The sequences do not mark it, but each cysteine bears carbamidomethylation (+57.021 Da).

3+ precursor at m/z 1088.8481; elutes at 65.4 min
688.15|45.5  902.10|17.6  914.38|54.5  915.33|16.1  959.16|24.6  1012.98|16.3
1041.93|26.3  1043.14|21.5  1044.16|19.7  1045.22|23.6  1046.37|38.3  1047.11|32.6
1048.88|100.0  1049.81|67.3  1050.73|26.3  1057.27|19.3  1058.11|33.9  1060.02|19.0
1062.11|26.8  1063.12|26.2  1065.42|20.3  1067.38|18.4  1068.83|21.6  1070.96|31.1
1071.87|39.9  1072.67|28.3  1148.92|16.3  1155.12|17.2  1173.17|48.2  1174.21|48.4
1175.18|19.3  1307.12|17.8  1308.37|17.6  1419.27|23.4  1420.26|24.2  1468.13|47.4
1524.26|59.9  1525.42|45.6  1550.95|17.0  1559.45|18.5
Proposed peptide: M(ox)LQSPDGDVTITNDGATILEQM(ox)DVDNQIAK
Assignment confidence: very likely, 90%
Could also be: nothing close
Formula: C134H222N36O54S2; Precursor mass error: +1.6 ppm; Intensity explained: 34%; Bond coverage: 7 of 29; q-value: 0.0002; Measured neutral mass: 3263.522 Da; Order taken from the database: M1-V9, T12-I18, L19-M22, D23-Q27, A29-K30
What each peak is:
mz,ion
902.10,y(8)
1419.27,y(12)
1046.37,y(19)^2
959.16,b(9)
1060.02,b(10)
1468.13,b(27)^2
1524.26,b(28)^2
914.38,b(18)-18^2
688.15,y(6) or b(6)
1173.17,b(11) or b(22)-18^2
1559.45,b(29)^2 or y(29)^2
1420.26,y(12) M+1

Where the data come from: Protein digestion was performed with trypsin. Note that fragmentation was by CID. The fragment scans are low resolution (about ±0.5 m/z).